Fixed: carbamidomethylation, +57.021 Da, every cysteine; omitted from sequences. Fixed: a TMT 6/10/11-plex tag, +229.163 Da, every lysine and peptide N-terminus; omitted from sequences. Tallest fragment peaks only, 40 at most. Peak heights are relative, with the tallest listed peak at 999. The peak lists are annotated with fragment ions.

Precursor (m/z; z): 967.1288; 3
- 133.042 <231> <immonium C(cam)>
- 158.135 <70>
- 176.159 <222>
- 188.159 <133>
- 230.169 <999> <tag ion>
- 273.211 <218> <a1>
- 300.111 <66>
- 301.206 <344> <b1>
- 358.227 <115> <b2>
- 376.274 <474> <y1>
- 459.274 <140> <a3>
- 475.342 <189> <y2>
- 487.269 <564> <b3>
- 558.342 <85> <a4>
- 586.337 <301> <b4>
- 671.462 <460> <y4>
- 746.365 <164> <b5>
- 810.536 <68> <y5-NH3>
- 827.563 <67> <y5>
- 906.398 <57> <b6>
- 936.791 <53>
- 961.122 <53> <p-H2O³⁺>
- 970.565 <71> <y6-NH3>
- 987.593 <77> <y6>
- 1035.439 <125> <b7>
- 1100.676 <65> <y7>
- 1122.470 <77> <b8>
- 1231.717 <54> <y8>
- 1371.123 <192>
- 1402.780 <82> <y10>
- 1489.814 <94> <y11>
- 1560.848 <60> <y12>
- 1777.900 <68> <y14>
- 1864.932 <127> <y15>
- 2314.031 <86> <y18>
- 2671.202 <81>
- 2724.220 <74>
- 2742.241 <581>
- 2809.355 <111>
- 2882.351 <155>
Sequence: AGEVCCESGCASGNMICRPVVK, 0.99
Monoisotopic mass: 2898.3684 Da

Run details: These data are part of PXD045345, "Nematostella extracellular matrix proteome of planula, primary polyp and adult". Sample source (organism): Nematostella vectensis. Sample details: material: decellularized mesoglea (extracellular matrix). Digestion of the proteins employed trypsin. Instrument for these spectra: Q Exactive.